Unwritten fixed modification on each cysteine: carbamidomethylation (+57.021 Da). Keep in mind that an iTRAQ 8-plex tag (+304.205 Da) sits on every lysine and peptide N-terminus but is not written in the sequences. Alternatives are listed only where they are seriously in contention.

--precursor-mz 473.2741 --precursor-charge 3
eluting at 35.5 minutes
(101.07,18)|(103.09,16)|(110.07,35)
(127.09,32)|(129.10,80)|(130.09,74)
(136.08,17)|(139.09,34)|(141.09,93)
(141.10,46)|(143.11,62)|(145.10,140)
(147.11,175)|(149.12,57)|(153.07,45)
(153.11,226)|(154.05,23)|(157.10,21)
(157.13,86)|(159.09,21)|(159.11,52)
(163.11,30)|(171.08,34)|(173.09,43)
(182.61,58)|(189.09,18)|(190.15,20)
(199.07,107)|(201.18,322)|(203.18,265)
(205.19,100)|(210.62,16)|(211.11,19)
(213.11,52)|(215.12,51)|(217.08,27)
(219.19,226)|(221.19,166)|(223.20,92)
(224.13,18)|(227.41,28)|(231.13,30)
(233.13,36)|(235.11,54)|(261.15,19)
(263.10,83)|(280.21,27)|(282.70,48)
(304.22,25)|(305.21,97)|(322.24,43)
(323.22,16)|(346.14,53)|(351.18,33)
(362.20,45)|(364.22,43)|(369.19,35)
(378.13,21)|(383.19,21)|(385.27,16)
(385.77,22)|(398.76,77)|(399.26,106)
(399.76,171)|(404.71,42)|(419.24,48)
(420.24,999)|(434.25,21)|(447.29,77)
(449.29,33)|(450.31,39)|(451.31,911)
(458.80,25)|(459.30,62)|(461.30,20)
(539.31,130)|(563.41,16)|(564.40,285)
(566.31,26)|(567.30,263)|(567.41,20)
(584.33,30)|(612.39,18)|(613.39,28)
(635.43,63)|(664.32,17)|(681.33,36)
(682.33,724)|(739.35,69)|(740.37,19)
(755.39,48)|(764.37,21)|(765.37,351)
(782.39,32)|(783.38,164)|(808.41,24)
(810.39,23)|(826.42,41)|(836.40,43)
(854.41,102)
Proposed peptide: DFDTALK (0.98)
Molecular formula: C50[13C]14H104N14[15N]2O19; Calculated monoisotopic mass: 1416.8074 Da; Mass error: -4.9 ppm; Intensity explained: 51%; Bond coverage: 6 of 6; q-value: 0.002; Precursor neutral mass: 1416.800 Da; Stretches of unproven order: none
Peak identities:
| m/z | ion |
|---|---|
| 451.31 | y(1)+ +K |
| 564.40 | y(2)+ +L |
| 282.70 | y(2)++ |
| 635.43 | y(3)+ +A |
| 420.24 | b(1)+ +D |
| 567.30 | b(2)+ +F |
| 682.33 | b(3)+ +D |
| 783.38 | b(4)+ +T |
| 854.41 | b(5)+ +A |
| 664.32 | b(3)-H2O+ |
| 765.37 | b(4)-H2O+ |
| 836.40 | b(5)-H2O+ |
| 539.31 | a(2)+ |
| 755.39 | a(4)+ |
| 826.42 | a(5)+ |
| 173.09 | int(TA) |
| 189.09 | int(DT-CO) |
| 199.07 | int(DT-H2O) |
| 217.08 | int(DT) |
| 235.11 | int(FD-CO) |
| 263.10 | int(FD) |
| 305.21 | tag ion |

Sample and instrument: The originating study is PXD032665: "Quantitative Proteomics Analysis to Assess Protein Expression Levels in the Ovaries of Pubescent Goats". This one is from Capra hircus. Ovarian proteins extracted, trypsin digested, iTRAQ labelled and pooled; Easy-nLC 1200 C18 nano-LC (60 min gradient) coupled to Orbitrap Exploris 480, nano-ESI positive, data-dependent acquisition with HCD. The sample: strain: Anhui white goat; material: ovary; itraq mix: prepubertal and pubertal ovaries. For digestion, trypsin was used.